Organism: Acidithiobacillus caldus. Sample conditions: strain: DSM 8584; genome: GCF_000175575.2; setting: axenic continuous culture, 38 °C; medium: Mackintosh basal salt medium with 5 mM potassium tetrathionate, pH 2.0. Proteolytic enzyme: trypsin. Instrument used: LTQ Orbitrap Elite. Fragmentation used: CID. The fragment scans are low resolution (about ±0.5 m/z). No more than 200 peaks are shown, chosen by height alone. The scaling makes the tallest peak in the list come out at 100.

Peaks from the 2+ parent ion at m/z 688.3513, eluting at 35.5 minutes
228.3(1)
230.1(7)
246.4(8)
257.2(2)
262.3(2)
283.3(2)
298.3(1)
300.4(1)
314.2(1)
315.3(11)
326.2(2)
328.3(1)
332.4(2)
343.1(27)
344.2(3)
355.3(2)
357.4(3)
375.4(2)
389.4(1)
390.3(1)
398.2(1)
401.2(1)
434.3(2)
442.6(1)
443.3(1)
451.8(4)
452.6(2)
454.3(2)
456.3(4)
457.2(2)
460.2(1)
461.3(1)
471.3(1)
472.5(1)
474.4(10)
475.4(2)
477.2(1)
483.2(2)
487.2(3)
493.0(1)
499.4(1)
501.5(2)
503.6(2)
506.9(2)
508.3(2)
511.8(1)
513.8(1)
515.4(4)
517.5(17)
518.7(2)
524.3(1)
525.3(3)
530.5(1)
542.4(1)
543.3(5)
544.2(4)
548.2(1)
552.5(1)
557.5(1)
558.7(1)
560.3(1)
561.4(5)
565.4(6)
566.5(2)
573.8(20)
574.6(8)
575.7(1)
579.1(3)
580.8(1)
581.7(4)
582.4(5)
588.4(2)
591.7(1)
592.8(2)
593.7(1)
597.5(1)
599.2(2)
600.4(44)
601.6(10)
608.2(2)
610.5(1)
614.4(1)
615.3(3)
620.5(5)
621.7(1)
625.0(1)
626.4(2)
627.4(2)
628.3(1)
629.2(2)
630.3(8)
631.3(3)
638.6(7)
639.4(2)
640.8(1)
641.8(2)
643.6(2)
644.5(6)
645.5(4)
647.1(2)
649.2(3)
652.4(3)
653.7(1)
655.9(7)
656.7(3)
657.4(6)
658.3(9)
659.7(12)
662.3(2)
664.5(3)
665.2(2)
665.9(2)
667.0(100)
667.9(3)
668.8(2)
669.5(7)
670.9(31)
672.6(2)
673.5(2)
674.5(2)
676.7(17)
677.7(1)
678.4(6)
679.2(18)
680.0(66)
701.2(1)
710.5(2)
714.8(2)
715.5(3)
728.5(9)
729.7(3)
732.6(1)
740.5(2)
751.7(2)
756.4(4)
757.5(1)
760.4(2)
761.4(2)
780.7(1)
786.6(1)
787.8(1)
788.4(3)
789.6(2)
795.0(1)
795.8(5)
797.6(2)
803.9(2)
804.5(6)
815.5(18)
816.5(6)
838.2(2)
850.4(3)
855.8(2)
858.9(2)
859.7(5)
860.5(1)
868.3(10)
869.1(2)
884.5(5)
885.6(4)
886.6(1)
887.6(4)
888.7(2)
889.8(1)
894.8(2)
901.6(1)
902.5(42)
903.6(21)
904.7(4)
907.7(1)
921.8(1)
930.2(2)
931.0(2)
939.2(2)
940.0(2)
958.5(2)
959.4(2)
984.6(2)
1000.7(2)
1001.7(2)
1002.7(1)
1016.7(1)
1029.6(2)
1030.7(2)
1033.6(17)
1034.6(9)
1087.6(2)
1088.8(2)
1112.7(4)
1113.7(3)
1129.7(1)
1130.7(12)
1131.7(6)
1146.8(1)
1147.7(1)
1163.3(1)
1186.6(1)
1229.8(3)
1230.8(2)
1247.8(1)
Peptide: [+43.0058]-GELMSSKPQEVK [85%]
Modified residues: carbamylation on the N-terminus; Molecular formula: C57H98N16O21S; Theoretical neutral mass: 1374.6813 Da; Precursor error: +4.9 ppm; Bond coverage: 8 of 11; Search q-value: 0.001
Peak identities: 246.4 -> y2, 600.4 -> y5, 728.5 -> y6, 815.5 -> y7, 902.5 -> y8, 1033.6 -> y9, 517.5 -> y9^2, 573.8 -> y10^2, 230.1 -> b2, 343.1 -> b3, 474.4 -> b4, 1001.7 -> b9, 582.4 -> y5-H2O, 710.5 -> y6-H2O, 884.5 -> y8-H2O, 456.3 -> b4-H2O, 543.3 -> b5-H2O, 630.3 -> b6-H2O, 315.3 -> a3, 679.2 -> prec-H2O^2, 475.4 -> b4 iso1, 601.6 -> y5 iso1, 631.3 -> b6-H2O iso1, 729.7 -> y6 iso1, 816.5 -> y7 iso1, 903.6 -> y8 iso1, 1002.7 -> b9 iso1, 1034.6 -> y9 iso1